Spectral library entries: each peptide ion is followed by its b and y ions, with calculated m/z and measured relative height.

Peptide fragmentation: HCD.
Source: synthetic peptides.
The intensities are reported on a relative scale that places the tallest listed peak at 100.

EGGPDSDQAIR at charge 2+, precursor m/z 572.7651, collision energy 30
(175.119,35) "y1"
(187.071,5) "b2"
(244.093,4) "b3"
(288.203,19) "y2"
(359.240,23) "y3"
(451.222,100) "y8++"
(479.733,46) "y9++"
(487.299,27) "y4"
(508.244,5) "y10++"
(602.326,41) "y5"
(689.358,62) "y6"
(804.385,35) "y7"
(901.437,16) "y8"
(958.459,10) "y9"
(1015.480,3) "y10"

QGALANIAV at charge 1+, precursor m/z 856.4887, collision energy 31
(186.087,50) "b2"
(257.124,100) "b3"
(370.208,76) "b4"
(441.246,43) "b5"
(555.289,78) "b6"
(668.373,37) "b7"
(739.410,33) "b8"

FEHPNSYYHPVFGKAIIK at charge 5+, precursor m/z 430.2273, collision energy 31
(147.113,100) "y1"
(187.144,2) "y3++"
(207.592,7) "b3++"
(222.663,5) "y4++"
(260.197,72) "y2"
(277.118,5) "b2"
(286.710,2) "y5++"
(313.140,2) "b5++"
(315.221,2) "y6++"
(324.880,23) "y9+++"
(356.656,2) "b6++"
(370.566,7) "y10+++"
(373.281,27) "y3"
(388.755,18) "y7++"
(414.177,65) "b3"
(424.920,2) "y11+++"
(438.289,12) "y8++"
(444.318,42) "y4"
(486.816,42) "y9++"
(555.345,14) "y10++"
(578.651,8) "y15+++"
(588.249,13) "b9++"
(625.273,11) "b5"
(629.434,26) "y6"
(636.775,2) "b10++"
(636.877,2) "y11++"
(686.309,8) "b11++"
(712.305,10) "b6"
(761.924,11) "y13++"
(776.503,51) "y7"
(818.946,9) "y14++"
(875.368,12) "b7"
(875.571,9) "y8"
(972.624,34) "y9"
(1038.432,13) "b8"
(1175.490,3) "b9"

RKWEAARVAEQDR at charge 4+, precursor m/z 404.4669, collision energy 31
(143.105,2) "b2++"
(175.119,38) "y1"
(236.145,14) "b3++"
(285.203,18) "b2"
(290.146,9) "y2"
(300.172,4) "b7+++"
(300.666,6) "b4++"
(336.185,4) "b5++"
(339.181,2) "y9+++"
(356.874,5) "b9+++"
(399.888,5) "b10+++"
(418.204,13) "y3"
(437.230,3) "y7++"
(442.574,2) "b11+++"
(444.221,3) "y11+++"
(449.754,4) "b7++"
(471.283,6) "b3"
(472.749,33) "y8++"
(480.916,2) "b12+++"
(508.268,100) "y9++"
(534.807,7) "b9++"
(547.247,6) "y4"
(572.789,51) "y10++"
(599.328,12) "b10++"
(600.325,4) "b4"
(618.284,7) "y5"
(665.829,5) "y11++"
(717.353,4) "y6"

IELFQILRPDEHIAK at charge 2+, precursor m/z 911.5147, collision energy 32
(147.113,18) "y1"
(218.150,44) "y2"
(243.134,81) "b2"
(331.234,27) "y3"
(356.218,37) "b3"
(468.293,16) "y4"
(503.286,8) "b4"
(596.346,2) "y10++"
(597.336,24) "y5"
(631.345,17) "b5"
(660.375,4) "y11++"
(677.872,3) "b11++"
(733.909,8) "y12++"
(744.429,11) "b6"
(746.401,100) "b12++"
(790.451,20) "y13++"
(802.943,24) "b13++"
(809.415,20) "y7"
(838.462,25) "b14++"
(854.973,6) "y14++"
(857.513,3) "b7"
(965.516,13) "y8"
(1013.614,39) "b8"
(1078.600,17) "y9"
(1191.684,15) "y10"
(1225.694,40) "b10"
(1319.743,12) "y11"
(1354.737,55) "b11"
(1466.811,9) "y12"
(1491.795,26) "b12"
(1579.896,4) "y13"
(1604.880,9) "b13"

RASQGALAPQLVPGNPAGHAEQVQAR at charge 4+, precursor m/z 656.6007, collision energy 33
(158.092,2) "b3++"
(175.119,14) "y1"
(246.156,5) "y2"
(286.151,3) "b6++"
(342.693,4) "b7++"
(374.215,3) "y3"
(378.212,6) "b8++"
(426.738,2) "b9++"
(469.744,3) "y8++"
(473.283,3) "y4"
(477.908,8) "y14+++"
(490.767,5) "b10++"
(498.254,3) "y9++"
(500.258,4) "b5"
(533.773,3) "y10++"
(547.309,6) "b11++"
(571.295,20) "b6"
(582.299,27) "y11++"
(601.342,4) "y5"
(623.662,5) "y18+++"
(639.321,10) "y12++"
(647.341,3) "y19+++"
(667.832,9) "y13++"
(684.379,23) "b7"
(716.358,100) "y14++"
(730.384,10) "y6"
(755.416,74) "b8"
(765.892,14) "y15++"
(793.416,2) "b24+++"
(801.421,15) "y7"
(822.434,3) "y16++"
(934.990,2) "y18++"
(938.480,9) "y8"
(980.527,21) "b10"
(995.502,12) "y9"
(1066.539,6) "y10"
(1093.611,6) "b11"
(1163.592,11) "y11"
(1192.680,3) "b12"
(1334.656,1) "y13"
(1431.709,9) "y14"